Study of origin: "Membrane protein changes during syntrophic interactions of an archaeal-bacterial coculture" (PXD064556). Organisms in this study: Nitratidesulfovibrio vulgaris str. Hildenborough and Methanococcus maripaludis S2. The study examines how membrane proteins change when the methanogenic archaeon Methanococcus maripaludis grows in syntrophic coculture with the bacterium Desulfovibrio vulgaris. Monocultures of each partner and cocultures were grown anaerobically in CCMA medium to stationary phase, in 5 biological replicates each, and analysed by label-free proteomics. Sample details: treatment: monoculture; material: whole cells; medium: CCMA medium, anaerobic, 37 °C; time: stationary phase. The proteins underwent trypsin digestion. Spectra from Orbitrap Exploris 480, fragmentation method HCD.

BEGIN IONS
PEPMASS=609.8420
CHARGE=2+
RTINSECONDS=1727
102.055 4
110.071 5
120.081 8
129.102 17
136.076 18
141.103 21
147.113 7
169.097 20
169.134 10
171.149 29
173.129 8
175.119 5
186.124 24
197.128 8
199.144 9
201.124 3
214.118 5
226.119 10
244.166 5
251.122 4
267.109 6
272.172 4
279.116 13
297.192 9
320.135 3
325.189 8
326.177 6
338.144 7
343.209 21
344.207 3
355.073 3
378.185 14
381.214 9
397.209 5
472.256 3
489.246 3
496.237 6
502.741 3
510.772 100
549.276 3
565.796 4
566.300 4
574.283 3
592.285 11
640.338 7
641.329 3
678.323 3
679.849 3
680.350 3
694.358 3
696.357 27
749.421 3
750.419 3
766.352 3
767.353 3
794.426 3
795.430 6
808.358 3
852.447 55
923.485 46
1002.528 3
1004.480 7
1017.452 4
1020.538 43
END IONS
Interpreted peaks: 120.081 is imm. F | 129.102 is y1-H2O | 141.103 is int. PA-CO | 147.113 is y1 | 169.097 is int. PA | 169.134 is int. VP-CO | 171.149 is a2 | 173.129 is int. SL-CO | 197.128 is int. VP | 199.144 is b2 | 201.124 is int. SL | 226.119 is int. PAG | 325.189 is int. VPAG | 381.214 is y3 | 496.237 is y4 | 510.772 is y10(2+) | 696.357 is y6 | 795.430 is y7 | 852.447 is y8 | 923.485 is y9 | 1002.528 is y10-H2O | 1020.538 is y10
Suggested sequence: VVPAGVSLDSFK
Conf.: 99%
PTMs: none
Molecular formula: C56H91N13O17
Explained intensity: 64%
Bond coverage: 8 of 11
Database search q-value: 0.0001
Protein: Walker type ATPase (MMP0593, Q6LZN1)
Taxon: Methanococcus maripaludis